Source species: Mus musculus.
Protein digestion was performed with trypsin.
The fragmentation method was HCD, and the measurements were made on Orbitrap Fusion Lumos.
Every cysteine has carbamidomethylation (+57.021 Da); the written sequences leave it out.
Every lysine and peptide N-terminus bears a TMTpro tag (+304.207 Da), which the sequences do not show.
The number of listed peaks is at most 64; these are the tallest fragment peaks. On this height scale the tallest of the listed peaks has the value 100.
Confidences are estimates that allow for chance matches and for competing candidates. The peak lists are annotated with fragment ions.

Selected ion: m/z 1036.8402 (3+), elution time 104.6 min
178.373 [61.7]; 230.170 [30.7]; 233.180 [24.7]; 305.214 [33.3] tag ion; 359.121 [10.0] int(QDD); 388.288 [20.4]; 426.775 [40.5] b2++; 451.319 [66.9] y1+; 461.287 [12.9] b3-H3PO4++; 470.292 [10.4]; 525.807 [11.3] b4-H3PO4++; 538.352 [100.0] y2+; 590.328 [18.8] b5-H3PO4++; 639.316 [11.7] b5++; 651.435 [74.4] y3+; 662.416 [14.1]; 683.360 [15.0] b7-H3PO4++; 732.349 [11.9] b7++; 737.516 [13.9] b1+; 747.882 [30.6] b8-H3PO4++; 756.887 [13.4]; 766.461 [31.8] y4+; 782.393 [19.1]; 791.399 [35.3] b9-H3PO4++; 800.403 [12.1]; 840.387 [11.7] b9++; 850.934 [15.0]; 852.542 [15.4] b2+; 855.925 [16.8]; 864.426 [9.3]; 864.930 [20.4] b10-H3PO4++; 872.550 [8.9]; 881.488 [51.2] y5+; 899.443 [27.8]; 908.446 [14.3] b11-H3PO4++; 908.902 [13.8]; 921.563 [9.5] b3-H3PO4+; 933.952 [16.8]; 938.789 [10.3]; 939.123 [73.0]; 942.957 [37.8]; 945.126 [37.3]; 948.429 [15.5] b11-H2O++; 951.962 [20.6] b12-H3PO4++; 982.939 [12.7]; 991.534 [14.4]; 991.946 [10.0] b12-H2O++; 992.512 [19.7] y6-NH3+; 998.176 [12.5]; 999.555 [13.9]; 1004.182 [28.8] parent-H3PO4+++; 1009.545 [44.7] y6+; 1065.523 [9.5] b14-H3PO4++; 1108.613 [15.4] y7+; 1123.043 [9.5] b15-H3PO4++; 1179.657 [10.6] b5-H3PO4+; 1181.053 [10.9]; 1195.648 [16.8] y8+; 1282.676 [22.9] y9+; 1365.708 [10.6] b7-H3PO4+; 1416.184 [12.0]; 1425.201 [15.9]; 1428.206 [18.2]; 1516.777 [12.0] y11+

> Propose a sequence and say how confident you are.
KDS[+79.9663]EEGEESFSSVQDDLSK [99%]